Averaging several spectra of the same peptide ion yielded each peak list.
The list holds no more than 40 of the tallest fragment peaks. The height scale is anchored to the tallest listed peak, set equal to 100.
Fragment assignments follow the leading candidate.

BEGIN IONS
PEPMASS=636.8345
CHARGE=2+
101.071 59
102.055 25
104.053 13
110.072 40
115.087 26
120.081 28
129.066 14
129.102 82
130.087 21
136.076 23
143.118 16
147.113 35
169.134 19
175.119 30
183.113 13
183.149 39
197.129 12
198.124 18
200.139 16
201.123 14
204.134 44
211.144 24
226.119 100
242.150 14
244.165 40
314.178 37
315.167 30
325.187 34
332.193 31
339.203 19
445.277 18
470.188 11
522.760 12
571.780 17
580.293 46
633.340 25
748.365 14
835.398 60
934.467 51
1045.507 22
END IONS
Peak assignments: 147.11 [y1], 204.13 [y2], 332.19 [y3], 445.28 [y4], 633.34 [y6], 748.37 [y7], 835.40 [y8], 934.47 [y9], 580.29 [y11^2+], 211.14 [b2], 339.20 [b3], 129.10 [y1-H2O], 130.09 [y1-NH3], 314.18 [y3-H2O], 315.17 [y3-NH3], 1045.51 [y10-NH3], 522.76 [y10-H2O^2+], 571.78 [y11-NH3^2+], 183.15 [a2], 198.12 [int(PQ-CO)], 226.12 [int(PQ)], 242.15 [int(IQ)], 325.19 [int(PQV)], 101.07 [imm(Q)], 104.05 [imm(M)]
Best candidate: LPQVSDGMIQGK, 0.99
Mods: none | Molecular formula: C54H93N15O18S | Bonds covered: 10 of 11 | Source protein: Probable multidrug ABC transporter ATP-binding protein YbhF (ybhF, P0A9U1) | Protein positions: 252-263 | Taxon: Escherichia coli | Residues the ladder does not order: G7-M8

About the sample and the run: Sample from Escherichia coli. Fragmentation technique: HCD.